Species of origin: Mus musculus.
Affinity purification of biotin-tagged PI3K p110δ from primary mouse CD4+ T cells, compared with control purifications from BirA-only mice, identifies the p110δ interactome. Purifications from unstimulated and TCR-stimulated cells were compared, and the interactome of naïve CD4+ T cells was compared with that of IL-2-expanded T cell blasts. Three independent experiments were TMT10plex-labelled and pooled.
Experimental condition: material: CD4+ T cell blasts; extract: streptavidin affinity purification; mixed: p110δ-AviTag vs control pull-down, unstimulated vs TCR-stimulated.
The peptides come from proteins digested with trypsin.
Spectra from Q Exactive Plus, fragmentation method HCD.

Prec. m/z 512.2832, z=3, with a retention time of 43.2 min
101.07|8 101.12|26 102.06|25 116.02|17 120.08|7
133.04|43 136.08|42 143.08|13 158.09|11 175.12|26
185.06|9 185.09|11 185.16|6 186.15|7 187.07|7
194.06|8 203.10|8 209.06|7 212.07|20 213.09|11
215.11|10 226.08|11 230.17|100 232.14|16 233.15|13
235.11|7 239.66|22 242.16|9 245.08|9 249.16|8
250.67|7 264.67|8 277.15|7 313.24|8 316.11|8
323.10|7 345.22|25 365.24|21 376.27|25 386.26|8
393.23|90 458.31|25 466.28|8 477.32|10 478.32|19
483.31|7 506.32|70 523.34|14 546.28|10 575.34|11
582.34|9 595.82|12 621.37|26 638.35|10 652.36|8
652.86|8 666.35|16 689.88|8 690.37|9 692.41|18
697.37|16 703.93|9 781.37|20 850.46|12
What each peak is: 175.12 y1+ +R | 232.14 y2+ +G | 345.22 y3+ +I | 458.31 y4+ +L | 621.37 y5+ +Y | 692.41 y6+ +A | 264.67 b2++ +[TMT6plex]-QK[Acetyl] | 595.82 b8++ | 652.36 b9++ +I | 158.09 y1-NH3+ | 215.11 y2-NH3+ | 582.34 b3-NH3+ | 697.37 b4-NH3+ | 316.11 internal ADE | 101.07 Q immonium | 102.06 E immonium | 136.08 Y immonium | 230.17 whole tag | 652.86 b9++ iso1
Candidate: [TMT6plex]-QK[Acetyl]ADEAYLIGR
How sure: 0.75
Other candidates: other, 0.25